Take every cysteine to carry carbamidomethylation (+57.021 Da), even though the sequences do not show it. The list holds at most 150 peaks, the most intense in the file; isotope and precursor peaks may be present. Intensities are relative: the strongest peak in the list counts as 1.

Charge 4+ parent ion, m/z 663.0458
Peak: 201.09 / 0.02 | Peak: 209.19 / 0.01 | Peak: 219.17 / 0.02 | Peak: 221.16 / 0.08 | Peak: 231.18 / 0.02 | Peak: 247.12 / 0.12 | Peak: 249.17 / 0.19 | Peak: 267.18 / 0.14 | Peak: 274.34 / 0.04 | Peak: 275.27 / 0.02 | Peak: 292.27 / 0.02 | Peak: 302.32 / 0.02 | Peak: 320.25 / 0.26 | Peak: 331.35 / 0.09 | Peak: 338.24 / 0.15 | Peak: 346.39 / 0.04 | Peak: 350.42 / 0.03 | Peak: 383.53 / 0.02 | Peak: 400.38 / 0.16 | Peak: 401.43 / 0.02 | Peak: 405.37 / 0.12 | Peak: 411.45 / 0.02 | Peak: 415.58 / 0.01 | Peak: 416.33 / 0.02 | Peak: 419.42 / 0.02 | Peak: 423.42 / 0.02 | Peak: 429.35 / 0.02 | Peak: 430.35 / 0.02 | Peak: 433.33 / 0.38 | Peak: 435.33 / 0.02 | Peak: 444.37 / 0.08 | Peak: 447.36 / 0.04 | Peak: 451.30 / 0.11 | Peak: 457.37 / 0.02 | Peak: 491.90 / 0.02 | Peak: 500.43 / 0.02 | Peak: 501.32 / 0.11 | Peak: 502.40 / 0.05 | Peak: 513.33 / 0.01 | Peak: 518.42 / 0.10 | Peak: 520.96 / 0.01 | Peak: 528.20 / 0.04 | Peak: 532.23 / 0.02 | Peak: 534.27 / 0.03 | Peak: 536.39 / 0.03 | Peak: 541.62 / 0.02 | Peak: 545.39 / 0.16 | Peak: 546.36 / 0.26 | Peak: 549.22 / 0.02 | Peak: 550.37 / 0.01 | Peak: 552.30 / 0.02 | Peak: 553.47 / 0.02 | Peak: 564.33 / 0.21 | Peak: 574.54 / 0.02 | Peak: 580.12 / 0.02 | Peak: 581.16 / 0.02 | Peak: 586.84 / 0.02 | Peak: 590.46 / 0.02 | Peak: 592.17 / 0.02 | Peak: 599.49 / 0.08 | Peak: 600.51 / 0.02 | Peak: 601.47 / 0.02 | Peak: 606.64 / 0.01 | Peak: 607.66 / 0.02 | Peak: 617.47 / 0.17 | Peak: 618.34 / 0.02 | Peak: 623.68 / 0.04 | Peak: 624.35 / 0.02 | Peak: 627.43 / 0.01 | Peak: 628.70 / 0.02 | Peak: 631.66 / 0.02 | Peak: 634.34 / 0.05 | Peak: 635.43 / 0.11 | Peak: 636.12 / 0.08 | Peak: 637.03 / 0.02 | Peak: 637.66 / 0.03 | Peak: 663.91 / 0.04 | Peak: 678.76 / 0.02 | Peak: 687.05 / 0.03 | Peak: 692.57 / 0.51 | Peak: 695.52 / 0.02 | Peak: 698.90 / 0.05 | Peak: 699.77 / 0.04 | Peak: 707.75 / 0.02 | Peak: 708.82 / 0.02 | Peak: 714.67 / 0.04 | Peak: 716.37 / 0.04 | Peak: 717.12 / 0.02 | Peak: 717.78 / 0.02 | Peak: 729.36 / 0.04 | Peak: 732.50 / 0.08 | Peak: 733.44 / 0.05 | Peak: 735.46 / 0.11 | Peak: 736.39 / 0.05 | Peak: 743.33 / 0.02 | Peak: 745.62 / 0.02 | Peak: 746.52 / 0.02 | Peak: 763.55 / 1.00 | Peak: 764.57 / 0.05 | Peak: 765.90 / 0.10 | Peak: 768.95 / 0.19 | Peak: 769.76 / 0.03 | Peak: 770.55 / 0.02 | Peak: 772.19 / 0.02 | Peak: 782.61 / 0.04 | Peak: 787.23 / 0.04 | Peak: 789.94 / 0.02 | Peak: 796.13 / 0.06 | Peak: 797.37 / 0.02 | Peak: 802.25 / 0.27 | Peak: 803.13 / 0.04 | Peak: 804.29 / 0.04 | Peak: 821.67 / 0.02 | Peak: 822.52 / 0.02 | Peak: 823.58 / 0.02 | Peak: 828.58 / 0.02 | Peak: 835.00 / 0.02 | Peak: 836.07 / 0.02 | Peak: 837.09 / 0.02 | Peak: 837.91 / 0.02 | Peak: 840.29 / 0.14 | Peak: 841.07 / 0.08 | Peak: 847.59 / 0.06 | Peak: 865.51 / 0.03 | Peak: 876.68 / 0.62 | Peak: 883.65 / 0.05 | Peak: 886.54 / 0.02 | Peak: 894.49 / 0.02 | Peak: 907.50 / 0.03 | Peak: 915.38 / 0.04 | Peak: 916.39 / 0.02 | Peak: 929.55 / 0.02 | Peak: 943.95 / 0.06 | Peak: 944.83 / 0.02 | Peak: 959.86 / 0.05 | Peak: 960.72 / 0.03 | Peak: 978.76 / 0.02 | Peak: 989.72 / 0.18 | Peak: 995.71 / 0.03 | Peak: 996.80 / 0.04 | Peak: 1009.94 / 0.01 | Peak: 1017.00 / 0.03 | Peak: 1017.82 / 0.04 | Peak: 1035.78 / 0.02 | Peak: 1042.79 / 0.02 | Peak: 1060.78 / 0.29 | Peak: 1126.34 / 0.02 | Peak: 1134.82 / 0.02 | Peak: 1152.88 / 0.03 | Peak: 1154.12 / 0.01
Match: MDVTGLFGGSFHHDGPFDACTPQR [almost certain, 99%]
Precursor error: +0.2 ppm
Backbone bonds with an ion: 12 of 23
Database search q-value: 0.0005
Protein: Uncharacterized protein YHR097C (YHR097C, P38809)
Observed mass: 2648.154 Da
Order not fixed by the main ion series: G5-L6, F7-G9, S10-G15, P16-F17, P22-R24
Peak assignments: 219.17 a2 | 247.12 b2 | 331.35 y5++ | 400.38 y3 | 401.43 y3 isotope | 447.36 b4 | 501.32 y4 | 546.36 y9++ | 617.47 b6 | 618.34 b6 isotope | 732.50 y6 | 735.46 y20+++ | 768.95 y21+++ | 840.29 y23+++ | 847.59 y7 | 886.54 y15++

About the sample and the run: Source organism: Saccharomyces cerevisiae. The study screens for substrates of the yeast ubiquitin ligase Hrt3 (F-box subunit of the SCF complex) by combining SILAC quantitative proteomics with Hrt3 overexpression and knockout. Light- and heavy-labelled cultures are mixed, and ubiquitin conjugates or total lysates are separated by SDS-PAGE into gel slices for LC-MS/MS. Recorded for this sample: material: cells; medium: synthetic complete medium (SILAC light/heavy); time: early logarithmic phase. The digest was prepared with trypsin. These are CID spectra acquired on LTQ Orbitrap Velos. Fragment masses are of low resolution, good to about 0.5 m/z.